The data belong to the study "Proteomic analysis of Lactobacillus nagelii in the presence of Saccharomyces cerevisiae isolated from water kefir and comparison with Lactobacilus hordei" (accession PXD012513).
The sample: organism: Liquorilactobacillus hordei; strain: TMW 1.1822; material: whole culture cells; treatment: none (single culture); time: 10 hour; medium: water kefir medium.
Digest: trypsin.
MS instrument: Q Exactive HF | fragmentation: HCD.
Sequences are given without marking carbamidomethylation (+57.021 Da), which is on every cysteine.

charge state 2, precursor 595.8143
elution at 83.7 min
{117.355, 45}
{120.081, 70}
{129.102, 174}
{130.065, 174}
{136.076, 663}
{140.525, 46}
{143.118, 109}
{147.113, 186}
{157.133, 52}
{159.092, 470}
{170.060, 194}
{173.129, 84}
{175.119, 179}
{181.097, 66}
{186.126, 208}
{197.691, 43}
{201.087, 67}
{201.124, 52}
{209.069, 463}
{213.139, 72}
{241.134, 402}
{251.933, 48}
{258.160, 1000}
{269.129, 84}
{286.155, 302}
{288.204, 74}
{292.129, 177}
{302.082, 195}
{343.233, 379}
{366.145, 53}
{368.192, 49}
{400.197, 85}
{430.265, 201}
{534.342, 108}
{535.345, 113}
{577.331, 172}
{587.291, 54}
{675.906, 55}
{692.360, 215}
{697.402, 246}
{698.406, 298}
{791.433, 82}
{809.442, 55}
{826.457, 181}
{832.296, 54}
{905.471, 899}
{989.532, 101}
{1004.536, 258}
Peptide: WVNVDFSPVK
Certainty: 99%
Monoisotopic mass: 1189.6132 Da
Precursor error: +0.7 ppm
Explained intensity: 48%
From protein: PTS mannose family transporter subunit IID (BSQ49_11155, A0A3S6QRF2)
Organism: Liquorilactobacillus hordei
Annotation: {"120.081": "F immonium", "129.102": "y1-H2O", "147.113": "y1", "159.092": "W immonium", "258.160": "a2", "286.155": "b2", "343.233": "y3", "400.197": "b3", "430.265": "y4", "577.331": "y5", "692.360": "y6", "791.433": "y7", "905.471": "y8", "1004.536": "y9"}